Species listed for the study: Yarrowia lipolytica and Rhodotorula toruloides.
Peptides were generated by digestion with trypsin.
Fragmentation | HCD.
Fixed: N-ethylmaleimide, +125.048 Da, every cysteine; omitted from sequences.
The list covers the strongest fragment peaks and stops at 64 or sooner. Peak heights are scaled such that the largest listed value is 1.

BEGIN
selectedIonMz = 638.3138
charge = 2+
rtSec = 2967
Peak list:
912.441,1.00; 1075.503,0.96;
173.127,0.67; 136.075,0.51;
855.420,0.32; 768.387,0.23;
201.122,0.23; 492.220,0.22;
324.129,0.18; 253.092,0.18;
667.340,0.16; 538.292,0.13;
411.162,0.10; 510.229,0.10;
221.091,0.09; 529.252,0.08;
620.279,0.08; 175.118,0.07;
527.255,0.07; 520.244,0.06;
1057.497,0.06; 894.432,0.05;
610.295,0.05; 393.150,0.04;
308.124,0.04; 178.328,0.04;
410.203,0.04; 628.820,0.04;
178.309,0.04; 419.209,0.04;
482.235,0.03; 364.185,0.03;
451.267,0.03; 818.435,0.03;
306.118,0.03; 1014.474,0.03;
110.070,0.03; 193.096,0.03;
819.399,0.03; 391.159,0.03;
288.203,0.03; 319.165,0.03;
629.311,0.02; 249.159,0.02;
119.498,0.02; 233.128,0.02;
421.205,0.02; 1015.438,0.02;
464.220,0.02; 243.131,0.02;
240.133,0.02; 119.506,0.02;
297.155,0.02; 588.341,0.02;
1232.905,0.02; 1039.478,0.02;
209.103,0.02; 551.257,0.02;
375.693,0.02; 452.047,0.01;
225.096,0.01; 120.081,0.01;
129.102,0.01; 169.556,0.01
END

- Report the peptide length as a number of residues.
  Length: 11 residues.

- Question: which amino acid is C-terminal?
  The residue is arginine (R).

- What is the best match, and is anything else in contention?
  SLYGSTESYLR, probability 0.99

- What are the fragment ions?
  175.118 (y1), 288.203 (y2), 451.267 (y3), 538.292 (y4), 667.340 (y5), 768.387 (y6), 855.420 (y7), 912.441 (y8), 1075.503 (y9), 201.122 (b2), 364.185 (b3), 421.205 (b4), 375.693 (y6-H2O^2+), 419.209 (y7-H2O^2+), 894.432 (y8-H2O), 1057.497 (y9-H2O), 529.252 (y9-H2O^2+), 173.127 (a2), 629.311 (precursor-H2O^2+), 193.096 (internal-YG-CO), 221.091 (internal-YG), 308.124 (internal-YGS), 136.075 (imm. Y)